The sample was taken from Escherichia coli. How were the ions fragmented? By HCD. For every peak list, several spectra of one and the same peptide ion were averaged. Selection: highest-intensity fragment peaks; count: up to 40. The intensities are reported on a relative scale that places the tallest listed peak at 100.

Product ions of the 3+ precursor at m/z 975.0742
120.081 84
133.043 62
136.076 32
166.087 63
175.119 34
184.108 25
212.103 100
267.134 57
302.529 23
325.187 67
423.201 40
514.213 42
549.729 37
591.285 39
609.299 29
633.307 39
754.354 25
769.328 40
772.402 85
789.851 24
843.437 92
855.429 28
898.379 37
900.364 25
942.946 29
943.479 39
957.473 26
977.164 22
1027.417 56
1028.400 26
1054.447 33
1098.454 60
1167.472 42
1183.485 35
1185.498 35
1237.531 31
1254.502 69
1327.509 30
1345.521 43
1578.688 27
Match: N(+0.98)GLHSVC(+57.02)EEASC(+57.02)PNLAEC(+57.02)FNHGTATF [confident, 99%]
Modified residues: deamidation on N1, carbamidomethylation on C7, carbamidomethylation on C12 and carbamidomethylation on C18; Elemental formula: C121H179N35O44S3; Monoisotopic mass: 2922.2007 Da; Cleavages seen: 14 of 25; Protein's organism: Escherichia coli; Residues the ladder does not order: N1-H4, S5-V6, P13-L15, C18-N20, H21-A24
Ions assigned: [(120.081, "imm(F)"), (133.043, "imm(C(cam))"), (166.087, "y1+"), (212.103, "b4++"), (267.134, "y2+"), (325.187, "internal-PNL"), (423.201, "b4+"), (514.213, "b9++"), (549.729, "b10++"), (591.285, "b6-H2O+"), (609.299, "b6+"), (633.307, "y6+"), (769.328, "b7+"), (789.851, "y14++"), (898.379, "b8+"), (1027.417, "b9+"), (1054.447, "y9+"), (1098.454, "b10+"), (1167.472, "b11-H2O+"), (1183.485, "y10+"), (1185.498, "b11+"), (1254.502, "y11+"), (1327.509, "b12-H2O+"), (1345.521, "b12+"), (1578.688, "y14+")]